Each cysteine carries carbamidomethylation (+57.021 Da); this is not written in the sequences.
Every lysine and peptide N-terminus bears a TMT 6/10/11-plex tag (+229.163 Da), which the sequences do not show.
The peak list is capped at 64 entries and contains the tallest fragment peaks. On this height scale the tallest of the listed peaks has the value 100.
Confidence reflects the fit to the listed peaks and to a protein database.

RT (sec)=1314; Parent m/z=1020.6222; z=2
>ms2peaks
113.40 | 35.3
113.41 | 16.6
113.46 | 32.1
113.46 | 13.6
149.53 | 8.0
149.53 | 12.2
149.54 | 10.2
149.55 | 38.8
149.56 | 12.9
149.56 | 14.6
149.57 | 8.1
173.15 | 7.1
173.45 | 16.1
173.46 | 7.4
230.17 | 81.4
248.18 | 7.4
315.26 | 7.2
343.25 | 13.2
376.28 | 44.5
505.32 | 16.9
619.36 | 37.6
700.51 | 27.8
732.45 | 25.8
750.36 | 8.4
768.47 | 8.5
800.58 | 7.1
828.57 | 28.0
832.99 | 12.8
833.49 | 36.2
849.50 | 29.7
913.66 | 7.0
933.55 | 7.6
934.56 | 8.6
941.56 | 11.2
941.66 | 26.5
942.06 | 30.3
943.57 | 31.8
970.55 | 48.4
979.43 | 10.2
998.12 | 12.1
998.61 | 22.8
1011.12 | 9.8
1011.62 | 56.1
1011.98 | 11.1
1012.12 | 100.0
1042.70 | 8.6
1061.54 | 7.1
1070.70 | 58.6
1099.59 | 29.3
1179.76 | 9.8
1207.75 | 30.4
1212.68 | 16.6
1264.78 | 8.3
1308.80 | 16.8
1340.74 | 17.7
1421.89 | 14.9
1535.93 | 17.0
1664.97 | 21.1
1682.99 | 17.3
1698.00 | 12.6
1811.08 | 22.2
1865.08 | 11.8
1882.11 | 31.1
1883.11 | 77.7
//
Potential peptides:
1) LKQIEHTLNEK (0.99)
Calculated mass: 2039.2348 Da; Cleavages seen: 10 of 10; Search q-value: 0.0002; Neutral mass: 2039.230 Da
Peak annotations:
  230.17 tag ion
  315.26 a1
  343.25 b1
  376.28 y1
  505.32 y2
  619.36 y3
  700.51 b2
  732.45 y4
  768.47 b9²⁺
  800.58 a3
  828.57 b3
  832.99 b10²⁺
  833.49 y5
  849.50 y10²⁺
  913.66 a4
  941.66 b4
  970.55 y6
  1011.62 p-H2O²⁺
  1012.12 p-NH3²⁺
  1042.70 a5
  1070.70 b5
  1099.59 y7
  1179.76 a6
  1207.75 b6
  1212.68 y8
  1308.80 b7
  1340.74 y9
  1421.89 b8
  1535.93 b9
  1664.97 b10
  1698.00 y10

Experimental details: Organism of origin: Homo sapiens. Sample conditions: material: sperm from semen; clinical group: normal. Cleavage enzyme: trypsin. Instrument: Orbitrap Fusion, HCD.